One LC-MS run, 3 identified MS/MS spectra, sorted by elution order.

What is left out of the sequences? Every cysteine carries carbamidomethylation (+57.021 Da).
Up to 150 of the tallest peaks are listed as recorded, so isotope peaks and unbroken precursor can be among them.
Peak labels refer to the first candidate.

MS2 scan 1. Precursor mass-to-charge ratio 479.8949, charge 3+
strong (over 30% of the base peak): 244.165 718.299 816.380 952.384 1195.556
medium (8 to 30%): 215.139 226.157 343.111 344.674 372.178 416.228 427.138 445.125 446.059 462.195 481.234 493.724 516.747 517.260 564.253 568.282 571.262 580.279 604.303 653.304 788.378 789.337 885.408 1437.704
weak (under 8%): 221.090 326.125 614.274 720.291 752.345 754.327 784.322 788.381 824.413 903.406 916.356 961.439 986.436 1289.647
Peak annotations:
y2	244.165
y11	1195.556
b7-H2O	816.380
y5	517.260
y6	604.303
a2	215.139
y10 2+	516.747
y2-H2O	226.157
b6-H2O	653.304
b8-H2O	903.406
y9	961.439
Best match: ELYAHGYSTGDPK (99%)

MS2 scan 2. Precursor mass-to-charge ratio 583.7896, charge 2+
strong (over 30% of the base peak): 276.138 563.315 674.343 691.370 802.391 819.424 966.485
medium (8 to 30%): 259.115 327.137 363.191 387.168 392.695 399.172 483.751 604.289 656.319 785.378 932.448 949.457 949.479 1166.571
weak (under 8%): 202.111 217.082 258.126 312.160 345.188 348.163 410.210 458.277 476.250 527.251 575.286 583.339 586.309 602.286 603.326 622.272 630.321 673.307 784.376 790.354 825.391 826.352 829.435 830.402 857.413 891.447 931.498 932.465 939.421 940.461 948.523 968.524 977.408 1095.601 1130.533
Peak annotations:
y6	691.370
y8	966.485
y7	819.424
y7-NH3	802.391
y5	563.315
internal FQ	276.138
y6-NH3	674.343
y8 2+	483.751
y3	363.191
precursor	1166.571
y8-NH3	949.457
internal SE	217.082
b3	348.163
y7 2+	410.210
precursor-NH3 2+	575.286
b6-H2O	673.307
Best match: AEFQQSLSEK (90%)

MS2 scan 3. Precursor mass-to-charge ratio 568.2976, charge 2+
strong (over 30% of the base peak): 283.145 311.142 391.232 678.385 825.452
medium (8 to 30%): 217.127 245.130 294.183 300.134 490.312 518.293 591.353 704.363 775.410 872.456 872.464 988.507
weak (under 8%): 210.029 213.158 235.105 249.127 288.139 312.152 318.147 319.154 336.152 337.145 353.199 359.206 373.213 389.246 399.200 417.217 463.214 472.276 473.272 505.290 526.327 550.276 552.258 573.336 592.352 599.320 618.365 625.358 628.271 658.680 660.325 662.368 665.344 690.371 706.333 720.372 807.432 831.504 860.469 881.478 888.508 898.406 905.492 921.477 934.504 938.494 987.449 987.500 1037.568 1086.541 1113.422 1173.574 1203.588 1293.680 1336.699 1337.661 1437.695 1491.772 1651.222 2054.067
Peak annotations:
a2	283.145
y7	825.452
y3	391.232
y6	678.385
b2	311.142
y8	988.507
y4	490.312
y5	591.353
y2	294.183
internal PF	245.130
y7-H2O	807.432
y5-H2O	573.336
y4-NH3	473.272
b5-H2O	628.271
y5 isotope	592.352
Best match: FYFSTVPFK (99%)

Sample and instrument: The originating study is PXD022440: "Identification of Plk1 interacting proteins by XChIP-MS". The sample is from Xenopus laevis. Formaldehyde cross-linked nuclei, sonication, immunoprecipitation with anti-Plk1 or pre-immune serum on protein A Sepharose, short SDS-PAGE, in-gel trypsin digestion; nanoRSLC C18 75 cm, 180 min gradient, TripleTOF 4600, DDA top 20 CID. Recorded for this sample: material: chromatin immunoprecipitate from sperm nuclei replicated in egg extract; extract: formaldehyde cross-linked chromatin immunoprecipitation, in-gel tryptic digest. Protein cleavage by trypsin. What were the spectra measured on? TripleTOF 4600.